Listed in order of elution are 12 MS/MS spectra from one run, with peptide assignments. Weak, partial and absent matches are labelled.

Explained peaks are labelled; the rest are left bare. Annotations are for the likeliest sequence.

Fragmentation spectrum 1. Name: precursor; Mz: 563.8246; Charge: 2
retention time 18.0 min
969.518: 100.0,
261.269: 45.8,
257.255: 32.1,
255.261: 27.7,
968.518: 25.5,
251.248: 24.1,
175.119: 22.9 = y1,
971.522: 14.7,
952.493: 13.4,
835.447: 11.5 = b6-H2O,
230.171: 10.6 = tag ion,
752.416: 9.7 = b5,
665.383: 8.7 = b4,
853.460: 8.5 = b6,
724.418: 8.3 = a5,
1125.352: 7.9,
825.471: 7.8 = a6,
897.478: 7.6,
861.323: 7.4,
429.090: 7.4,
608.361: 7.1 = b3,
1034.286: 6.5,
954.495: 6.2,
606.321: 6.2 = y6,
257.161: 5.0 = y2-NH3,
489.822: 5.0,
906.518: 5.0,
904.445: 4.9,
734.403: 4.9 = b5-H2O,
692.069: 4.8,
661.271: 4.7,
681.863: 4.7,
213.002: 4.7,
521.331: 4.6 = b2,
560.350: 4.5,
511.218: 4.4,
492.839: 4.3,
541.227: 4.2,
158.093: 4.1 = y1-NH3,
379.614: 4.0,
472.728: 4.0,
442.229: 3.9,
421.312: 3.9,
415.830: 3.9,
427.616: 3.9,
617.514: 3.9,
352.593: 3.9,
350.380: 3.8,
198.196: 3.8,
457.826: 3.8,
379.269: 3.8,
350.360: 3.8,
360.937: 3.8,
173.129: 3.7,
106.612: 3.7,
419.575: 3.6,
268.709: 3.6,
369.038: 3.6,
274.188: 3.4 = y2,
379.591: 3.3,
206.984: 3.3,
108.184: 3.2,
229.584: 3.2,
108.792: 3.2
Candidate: K[TMT6plex]YSGSTVR (confidence 40%); alternatively [TMT6plex]-KYSGSTVR (confidence 35%)

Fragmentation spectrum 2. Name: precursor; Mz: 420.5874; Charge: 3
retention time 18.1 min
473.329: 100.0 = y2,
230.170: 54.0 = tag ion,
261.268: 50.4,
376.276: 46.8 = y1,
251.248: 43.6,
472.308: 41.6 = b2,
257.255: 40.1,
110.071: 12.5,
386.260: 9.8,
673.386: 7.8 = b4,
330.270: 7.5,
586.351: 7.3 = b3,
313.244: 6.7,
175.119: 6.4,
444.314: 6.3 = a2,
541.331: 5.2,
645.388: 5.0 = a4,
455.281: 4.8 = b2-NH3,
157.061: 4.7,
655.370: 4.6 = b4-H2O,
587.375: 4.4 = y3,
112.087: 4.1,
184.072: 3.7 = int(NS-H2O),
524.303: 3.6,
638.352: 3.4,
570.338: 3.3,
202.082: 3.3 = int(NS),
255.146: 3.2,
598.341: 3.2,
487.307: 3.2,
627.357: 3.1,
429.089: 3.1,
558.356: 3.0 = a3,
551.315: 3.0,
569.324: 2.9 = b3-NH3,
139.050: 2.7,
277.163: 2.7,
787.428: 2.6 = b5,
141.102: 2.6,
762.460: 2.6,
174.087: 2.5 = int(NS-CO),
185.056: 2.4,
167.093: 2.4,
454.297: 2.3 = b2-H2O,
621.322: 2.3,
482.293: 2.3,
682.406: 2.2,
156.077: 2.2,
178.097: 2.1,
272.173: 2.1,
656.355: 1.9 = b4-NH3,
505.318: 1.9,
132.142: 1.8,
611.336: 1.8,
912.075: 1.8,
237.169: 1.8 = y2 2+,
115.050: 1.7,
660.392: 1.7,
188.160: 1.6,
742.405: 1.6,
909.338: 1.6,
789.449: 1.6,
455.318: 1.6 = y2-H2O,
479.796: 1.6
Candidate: NK[TMT6plex]NSNPK[TMT6plex] (confidence 98%)
Elemental formula: C48[13C]8H96N14[15N]2O16
Matched intensity: 54%
Cleavages seen: 5 of 6
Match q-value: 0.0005
Order not shown by the fragments: N1-K2

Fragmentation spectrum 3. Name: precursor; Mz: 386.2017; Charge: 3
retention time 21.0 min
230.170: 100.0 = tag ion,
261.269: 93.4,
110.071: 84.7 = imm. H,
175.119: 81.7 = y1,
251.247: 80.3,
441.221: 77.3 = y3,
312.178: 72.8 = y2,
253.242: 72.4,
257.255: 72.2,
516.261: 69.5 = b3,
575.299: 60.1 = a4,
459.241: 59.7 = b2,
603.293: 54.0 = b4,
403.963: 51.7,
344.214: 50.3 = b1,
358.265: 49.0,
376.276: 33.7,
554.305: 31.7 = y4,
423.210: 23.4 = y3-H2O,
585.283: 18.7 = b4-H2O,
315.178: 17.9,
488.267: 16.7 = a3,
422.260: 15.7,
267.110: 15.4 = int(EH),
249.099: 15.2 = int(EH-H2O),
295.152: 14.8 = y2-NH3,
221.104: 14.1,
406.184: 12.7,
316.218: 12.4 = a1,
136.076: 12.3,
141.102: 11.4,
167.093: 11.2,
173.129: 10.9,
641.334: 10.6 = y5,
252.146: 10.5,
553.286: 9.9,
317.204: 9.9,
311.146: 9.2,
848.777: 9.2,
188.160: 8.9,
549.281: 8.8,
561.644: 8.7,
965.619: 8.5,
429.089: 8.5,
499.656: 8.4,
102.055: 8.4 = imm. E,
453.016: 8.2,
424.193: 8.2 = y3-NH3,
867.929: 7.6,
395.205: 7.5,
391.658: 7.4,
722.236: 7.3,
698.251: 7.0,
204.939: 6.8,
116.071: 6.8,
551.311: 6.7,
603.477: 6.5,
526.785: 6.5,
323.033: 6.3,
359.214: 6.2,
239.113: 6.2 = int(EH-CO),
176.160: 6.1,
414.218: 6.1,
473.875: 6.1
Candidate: [TMT6plex]-NN[Deamidated]GSIEHR (confidence 98%)
Elemental formula: C44[13C]4H78N15[15N]O17
Matched intensity: 54%
Cleavages seen: 7 of 7
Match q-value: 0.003
Order not shown by the fragments: none

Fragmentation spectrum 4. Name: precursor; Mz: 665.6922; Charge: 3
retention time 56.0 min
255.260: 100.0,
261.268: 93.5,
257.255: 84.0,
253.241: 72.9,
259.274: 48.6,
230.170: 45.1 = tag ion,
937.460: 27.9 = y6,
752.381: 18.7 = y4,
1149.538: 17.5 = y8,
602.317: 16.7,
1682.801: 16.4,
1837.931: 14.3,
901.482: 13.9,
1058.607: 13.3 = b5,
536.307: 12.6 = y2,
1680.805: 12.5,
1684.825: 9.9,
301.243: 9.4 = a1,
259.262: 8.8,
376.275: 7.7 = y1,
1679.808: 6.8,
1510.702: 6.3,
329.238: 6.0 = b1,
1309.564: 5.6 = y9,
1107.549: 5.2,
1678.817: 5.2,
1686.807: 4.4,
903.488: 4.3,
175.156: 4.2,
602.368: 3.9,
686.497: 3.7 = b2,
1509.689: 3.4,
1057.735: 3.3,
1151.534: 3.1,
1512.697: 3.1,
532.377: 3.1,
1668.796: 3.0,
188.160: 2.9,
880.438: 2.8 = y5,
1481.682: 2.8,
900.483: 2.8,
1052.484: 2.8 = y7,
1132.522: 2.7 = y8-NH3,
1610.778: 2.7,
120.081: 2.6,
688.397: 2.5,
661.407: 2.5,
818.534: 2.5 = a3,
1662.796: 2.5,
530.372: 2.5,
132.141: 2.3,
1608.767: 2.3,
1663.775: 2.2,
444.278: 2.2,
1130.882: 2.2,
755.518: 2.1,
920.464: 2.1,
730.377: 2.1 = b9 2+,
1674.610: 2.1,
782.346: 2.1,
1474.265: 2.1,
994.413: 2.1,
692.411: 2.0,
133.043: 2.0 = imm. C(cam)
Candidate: [TMT6plex]-VK[TMT6plex]C[Carbamidomethyl]PDGQSEC[Carbamidomethyl]K[TMT6plex] (confidence 99%)
Elemental formula: C75[13C]12H146N19[15N]3O26S2
Matched intensity: 23%
Cleavages seen: 9 of 10
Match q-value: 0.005
Order not shown by the fragments: S8-E9

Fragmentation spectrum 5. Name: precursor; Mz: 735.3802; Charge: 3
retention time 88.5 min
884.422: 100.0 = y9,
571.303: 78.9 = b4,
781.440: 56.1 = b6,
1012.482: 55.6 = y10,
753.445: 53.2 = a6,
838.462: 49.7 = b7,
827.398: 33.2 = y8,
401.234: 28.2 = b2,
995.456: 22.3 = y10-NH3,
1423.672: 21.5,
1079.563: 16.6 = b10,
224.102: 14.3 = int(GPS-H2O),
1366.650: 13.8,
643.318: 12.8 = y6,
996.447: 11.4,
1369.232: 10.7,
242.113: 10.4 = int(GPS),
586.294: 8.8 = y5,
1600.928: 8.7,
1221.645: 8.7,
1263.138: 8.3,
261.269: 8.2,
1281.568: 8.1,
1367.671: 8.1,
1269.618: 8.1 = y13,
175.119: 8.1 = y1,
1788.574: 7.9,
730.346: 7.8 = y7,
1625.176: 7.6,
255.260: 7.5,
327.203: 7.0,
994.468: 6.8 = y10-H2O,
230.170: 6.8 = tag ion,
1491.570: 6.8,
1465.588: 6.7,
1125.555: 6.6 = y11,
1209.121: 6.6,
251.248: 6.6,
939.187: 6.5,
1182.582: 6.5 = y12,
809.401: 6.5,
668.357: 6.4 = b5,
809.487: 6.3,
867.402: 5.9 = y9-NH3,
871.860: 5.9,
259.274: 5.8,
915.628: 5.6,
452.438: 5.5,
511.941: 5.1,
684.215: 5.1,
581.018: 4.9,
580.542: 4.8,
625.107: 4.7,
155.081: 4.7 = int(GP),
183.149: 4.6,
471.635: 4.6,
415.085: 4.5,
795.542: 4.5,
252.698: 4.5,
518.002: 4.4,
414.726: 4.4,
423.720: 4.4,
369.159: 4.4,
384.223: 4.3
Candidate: [TMT6plex]-GNP[Oxidation]GPIGPSGIQGPSGPQGER (confidence 75%)

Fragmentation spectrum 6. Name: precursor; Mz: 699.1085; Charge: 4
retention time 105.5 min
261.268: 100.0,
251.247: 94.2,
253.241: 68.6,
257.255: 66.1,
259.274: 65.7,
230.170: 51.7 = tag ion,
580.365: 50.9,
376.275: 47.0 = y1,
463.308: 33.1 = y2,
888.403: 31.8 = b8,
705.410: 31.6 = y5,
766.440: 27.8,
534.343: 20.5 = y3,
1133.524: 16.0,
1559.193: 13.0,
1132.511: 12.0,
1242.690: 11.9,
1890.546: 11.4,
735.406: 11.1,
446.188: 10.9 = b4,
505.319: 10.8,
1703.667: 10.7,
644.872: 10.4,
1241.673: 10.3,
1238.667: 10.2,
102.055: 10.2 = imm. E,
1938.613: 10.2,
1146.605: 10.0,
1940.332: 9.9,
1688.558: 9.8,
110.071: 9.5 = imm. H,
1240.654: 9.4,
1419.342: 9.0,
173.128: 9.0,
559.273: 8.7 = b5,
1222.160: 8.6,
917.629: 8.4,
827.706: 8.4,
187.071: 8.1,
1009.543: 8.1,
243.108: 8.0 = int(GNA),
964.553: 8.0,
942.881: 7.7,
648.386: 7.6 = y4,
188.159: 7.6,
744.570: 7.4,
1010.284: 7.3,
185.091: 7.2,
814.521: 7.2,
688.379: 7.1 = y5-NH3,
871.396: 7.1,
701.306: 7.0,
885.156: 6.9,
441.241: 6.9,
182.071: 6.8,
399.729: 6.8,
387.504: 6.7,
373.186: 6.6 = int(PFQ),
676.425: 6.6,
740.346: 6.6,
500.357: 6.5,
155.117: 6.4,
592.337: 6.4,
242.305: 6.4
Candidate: NGHHIQNSPFQITVGESELGNASK[TMT6plex] (confidence 90%)
Elemental formula: C117[13C]4H190N35[15N]O40
Matched intensity: 25%
Cleavages seen: 8 of 23
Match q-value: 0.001
Order not shown by the fragments: N1-H4, Q6-S8, P9-L19

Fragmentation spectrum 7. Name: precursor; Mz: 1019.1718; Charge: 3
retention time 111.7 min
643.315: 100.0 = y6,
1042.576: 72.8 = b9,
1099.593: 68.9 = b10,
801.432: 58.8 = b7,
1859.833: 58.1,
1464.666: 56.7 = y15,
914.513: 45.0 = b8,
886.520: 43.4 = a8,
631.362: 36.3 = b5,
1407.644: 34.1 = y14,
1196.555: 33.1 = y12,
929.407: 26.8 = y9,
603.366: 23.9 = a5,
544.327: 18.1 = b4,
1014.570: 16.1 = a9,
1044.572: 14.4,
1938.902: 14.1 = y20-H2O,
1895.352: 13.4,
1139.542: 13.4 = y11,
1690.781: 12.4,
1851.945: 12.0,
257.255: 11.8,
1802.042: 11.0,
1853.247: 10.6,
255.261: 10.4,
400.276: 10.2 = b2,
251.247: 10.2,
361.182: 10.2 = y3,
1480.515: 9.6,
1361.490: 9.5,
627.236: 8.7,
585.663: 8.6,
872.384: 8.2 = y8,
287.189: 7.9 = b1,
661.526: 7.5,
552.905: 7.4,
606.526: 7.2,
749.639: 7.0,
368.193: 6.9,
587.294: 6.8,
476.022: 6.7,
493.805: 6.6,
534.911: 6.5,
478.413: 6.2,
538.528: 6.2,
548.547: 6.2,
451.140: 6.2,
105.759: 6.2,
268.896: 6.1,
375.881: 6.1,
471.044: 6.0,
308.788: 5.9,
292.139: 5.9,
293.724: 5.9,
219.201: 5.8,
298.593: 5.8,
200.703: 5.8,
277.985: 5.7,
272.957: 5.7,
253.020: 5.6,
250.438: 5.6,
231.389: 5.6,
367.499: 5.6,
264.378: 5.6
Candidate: [TMT6plex]-GISGSP[Oxidation]GLQGPP[Oxidation]GPQGPNGPLGNDGPQGER (confidence 65%)

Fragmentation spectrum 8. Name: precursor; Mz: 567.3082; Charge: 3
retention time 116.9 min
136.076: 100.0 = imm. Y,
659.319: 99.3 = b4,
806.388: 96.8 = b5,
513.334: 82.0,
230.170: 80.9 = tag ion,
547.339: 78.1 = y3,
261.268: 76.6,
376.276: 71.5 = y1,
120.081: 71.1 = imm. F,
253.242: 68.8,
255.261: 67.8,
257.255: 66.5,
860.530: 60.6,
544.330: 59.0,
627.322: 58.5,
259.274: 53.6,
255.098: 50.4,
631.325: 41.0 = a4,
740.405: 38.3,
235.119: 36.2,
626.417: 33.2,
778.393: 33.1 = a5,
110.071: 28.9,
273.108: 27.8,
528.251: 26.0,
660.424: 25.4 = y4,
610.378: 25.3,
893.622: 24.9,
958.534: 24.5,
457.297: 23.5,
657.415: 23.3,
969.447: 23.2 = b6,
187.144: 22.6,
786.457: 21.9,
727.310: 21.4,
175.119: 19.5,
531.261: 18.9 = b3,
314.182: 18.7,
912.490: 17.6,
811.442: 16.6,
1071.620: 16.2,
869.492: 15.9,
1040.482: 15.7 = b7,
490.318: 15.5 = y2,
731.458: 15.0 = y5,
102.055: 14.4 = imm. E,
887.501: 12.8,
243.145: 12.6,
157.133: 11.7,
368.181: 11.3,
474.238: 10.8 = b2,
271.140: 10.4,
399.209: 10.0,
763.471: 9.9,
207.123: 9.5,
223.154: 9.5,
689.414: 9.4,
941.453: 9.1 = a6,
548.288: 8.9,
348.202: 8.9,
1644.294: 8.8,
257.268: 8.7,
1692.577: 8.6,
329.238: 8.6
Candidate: [TMT6plex]-EN[Deamidated]GQFYAIGNK[TMT6plex] (confidence 98%)
Elemental formula: C71[13C]8H120N16[15N]2O23
Matched intensity: 39%
Cleavages seen: 9 of 10
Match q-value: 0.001
Order not shown by the fragments: E1-N2

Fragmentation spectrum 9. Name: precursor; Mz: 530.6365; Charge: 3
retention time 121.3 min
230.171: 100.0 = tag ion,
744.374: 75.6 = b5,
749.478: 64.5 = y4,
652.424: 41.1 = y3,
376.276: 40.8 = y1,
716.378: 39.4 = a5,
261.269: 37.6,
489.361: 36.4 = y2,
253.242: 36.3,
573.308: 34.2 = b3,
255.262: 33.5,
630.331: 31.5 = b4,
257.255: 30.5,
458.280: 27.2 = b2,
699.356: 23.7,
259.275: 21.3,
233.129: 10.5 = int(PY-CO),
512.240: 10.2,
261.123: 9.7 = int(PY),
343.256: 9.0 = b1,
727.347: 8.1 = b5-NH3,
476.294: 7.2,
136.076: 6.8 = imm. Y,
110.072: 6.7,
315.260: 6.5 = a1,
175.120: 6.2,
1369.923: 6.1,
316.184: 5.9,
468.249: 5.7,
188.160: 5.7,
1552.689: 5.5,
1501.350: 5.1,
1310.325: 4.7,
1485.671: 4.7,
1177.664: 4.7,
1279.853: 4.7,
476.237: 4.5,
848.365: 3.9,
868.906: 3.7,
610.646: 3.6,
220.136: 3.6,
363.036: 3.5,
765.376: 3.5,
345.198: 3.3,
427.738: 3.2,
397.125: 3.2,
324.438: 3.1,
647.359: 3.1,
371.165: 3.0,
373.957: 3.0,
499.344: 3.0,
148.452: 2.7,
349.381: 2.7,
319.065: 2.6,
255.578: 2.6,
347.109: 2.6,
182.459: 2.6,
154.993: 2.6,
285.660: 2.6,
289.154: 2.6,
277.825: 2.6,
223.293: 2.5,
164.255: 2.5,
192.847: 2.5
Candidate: [TMT6plex]-IDN[Deamidated]GNPPYLK[TMT6plex] (confidence 99%)
Elemental formula: C67[13C]8H118N14[15N]2O21
Matched intensity: 61%
Cleavages seen: 9 of 9
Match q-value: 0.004
Order not shown by the fragments: none

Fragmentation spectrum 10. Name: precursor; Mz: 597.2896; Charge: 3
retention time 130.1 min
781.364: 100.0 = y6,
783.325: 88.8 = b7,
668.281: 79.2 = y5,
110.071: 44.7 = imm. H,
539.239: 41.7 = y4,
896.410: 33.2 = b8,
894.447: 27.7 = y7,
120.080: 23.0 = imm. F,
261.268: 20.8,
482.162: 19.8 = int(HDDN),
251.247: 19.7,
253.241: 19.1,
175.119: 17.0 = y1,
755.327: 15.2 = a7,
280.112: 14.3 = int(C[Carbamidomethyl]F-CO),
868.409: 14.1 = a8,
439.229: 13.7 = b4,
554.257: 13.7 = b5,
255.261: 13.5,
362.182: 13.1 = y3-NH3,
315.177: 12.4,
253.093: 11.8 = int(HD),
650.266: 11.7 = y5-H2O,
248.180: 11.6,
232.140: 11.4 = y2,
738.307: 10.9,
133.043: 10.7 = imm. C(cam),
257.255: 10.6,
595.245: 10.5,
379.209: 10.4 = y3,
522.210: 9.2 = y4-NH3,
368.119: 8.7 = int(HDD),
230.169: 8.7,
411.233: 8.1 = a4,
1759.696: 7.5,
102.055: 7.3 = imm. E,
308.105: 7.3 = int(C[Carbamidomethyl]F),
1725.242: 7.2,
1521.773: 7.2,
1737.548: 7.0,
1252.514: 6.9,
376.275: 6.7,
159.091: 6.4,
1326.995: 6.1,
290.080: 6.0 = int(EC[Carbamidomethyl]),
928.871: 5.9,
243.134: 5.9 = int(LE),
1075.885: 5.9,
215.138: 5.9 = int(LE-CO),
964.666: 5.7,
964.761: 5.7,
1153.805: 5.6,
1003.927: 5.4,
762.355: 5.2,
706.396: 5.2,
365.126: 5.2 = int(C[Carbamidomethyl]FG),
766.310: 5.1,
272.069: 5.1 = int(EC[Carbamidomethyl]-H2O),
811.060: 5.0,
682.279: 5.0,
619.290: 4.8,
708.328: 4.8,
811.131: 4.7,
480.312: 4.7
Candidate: TSIHDDNLLLEC[Carbamidomethyl]FGR (confidence 99%)
Elemental formula: C76H120N22O26S
Matched intensity: 72%
Cleavages seen: 10 of 14
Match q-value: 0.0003
Order not shown by the fragments: T1-H4, D6-N7

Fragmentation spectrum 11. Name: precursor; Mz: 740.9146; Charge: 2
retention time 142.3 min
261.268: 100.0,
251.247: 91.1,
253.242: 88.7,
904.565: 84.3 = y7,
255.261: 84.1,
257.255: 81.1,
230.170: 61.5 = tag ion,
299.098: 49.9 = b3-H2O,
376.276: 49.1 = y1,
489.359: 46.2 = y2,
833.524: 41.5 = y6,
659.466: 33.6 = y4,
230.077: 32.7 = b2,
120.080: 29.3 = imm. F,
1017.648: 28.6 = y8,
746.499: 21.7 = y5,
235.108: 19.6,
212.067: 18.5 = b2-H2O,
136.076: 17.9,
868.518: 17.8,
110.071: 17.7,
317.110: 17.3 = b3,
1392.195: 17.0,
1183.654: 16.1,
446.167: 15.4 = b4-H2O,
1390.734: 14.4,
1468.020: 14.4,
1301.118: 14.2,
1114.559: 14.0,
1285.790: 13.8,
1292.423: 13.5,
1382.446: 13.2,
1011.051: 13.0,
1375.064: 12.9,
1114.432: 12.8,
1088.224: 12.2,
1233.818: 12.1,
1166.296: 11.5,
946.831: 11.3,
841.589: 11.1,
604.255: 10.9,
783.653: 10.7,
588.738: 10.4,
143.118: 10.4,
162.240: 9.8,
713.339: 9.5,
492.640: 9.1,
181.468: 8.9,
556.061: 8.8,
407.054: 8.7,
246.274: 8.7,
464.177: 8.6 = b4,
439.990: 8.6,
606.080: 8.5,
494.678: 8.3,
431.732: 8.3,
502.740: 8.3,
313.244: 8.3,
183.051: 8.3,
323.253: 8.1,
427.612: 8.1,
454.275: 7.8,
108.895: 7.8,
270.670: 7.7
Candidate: NDSFLASSGLLK[TMT6plex] (confidence 99%)
Elemental formula: C63[13C]4H110N15[15N]O21
Matched intensity: 36%
Cleavages seen: 9 of 11
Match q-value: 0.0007
Order not shown by the fragments: N1-D2, G9-L10

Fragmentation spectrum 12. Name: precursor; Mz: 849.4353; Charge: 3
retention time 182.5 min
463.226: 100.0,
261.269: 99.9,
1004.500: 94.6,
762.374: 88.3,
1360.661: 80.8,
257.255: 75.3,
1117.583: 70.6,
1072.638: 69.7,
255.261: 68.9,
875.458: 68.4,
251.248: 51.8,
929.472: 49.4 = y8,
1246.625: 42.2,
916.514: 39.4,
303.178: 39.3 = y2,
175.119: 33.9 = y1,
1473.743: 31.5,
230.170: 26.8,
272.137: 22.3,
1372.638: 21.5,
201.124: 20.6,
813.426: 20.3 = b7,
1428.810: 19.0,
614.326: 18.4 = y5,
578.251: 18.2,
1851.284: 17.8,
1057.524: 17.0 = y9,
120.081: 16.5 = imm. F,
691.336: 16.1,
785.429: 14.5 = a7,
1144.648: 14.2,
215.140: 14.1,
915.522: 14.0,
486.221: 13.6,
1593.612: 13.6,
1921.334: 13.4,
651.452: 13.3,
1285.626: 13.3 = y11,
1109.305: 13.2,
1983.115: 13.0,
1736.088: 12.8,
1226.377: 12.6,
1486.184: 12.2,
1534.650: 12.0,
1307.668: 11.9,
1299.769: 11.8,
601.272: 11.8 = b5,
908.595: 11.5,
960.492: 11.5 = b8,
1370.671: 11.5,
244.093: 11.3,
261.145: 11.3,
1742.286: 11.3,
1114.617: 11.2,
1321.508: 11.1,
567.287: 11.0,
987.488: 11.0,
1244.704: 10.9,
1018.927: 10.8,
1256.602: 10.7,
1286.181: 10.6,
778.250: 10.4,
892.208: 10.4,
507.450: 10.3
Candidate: FPQNNLVFTSIDIQSVEPVDQR (confidence 90%)
Elemental formula: C113H176N30O37
Matched intensity: 14%
Cleavages seen: 9 of 21
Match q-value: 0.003
Order not shown by the fragments: F1-N5, L6-V7, T9-I11, D12-I13, S15-E17, P18-D20

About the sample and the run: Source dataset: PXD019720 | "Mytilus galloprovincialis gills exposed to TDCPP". The sample derives from Mytilus galloprovincialis. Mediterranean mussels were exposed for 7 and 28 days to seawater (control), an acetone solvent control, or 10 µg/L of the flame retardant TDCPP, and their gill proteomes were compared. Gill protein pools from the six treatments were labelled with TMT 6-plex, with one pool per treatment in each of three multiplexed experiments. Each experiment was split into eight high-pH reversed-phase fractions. Enzymatic digestion was performed using trypsin. MS instrument: LTQ Orbitrap Elite.